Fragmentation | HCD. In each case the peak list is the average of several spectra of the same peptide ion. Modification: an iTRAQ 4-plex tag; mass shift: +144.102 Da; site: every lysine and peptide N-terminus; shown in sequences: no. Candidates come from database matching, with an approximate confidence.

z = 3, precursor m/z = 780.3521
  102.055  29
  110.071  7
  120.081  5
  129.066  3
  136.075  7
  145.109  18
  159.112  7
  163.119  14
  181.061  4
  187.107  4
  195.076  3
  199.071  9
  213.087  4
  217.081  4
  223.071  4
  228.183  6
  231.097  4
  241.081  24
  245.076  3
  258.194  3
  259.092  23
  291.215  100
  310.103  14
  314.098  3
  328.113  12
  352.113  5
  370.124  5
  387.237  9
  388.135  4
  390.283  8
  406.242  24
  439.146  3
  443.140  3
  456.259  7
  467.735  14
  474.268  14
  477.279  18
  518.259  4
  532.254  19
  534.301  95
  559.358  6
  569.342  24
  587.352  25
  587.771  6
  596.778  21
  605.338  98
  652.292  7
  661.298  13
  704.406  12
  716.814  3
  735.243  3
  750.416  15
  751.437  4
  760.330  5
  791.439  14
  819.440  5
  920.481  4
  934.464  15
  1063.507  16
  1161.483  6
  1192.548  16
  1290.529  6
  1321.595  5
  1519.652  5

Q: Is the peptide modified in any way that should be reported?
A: Yes, it has phosphorylation on S6.

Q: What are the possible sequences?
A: LESLYS[+79.9663]DEEEESVAGADK
Posterior probability: 99%

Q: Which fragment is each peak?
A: 291.215 -> y1 | 605.338 -> y5 | 534.301 -> y4 | 102.055 -> imm(E) | 587.352 -> b4 | 406.242 -> y2 | 241.081 -> int(EE-H2O) | 569.342 -> b4-H2O | 259.092 -> int(EE) | 477.279 -> y3 | 145.109 -> intact tag | 1192.548 -> b9-H3PO4 | 1063.507 -> b8-H3PO4 | 934.464 -> b7-H3PO4 | 750.416 -> b5 | 474.268 -> b3 | 791.439 -> y7 | 704.406 -> y6 | 199.071 -> int(ES-H2O) | 387.237 -> b2 | 136.075 -> imm(Y) | 159.112 -> int(SV-CO) | 456.259 -> b3-H2O | 1161.483 -> b8 | 1290.529 -> b9 | 559.358 -> a4 | 370.124 -> int(EEE-H2O) | 819.440 -> b6-H3PO4 | 1321.595 -> b10-H3PO4 | 920.481 -> y8 | 388.135 -> int(EEE) | 187.107 -> int(SV) | 217.081 -> int(ES) | 231.097 -> int(EE-CO) | 258.194 -> b1 | 245.076 -> int(DE) | 129.066 -> int(AG)

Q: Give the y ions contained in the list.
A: y1, y2, y3, y4, y5, y6, y7 and y8.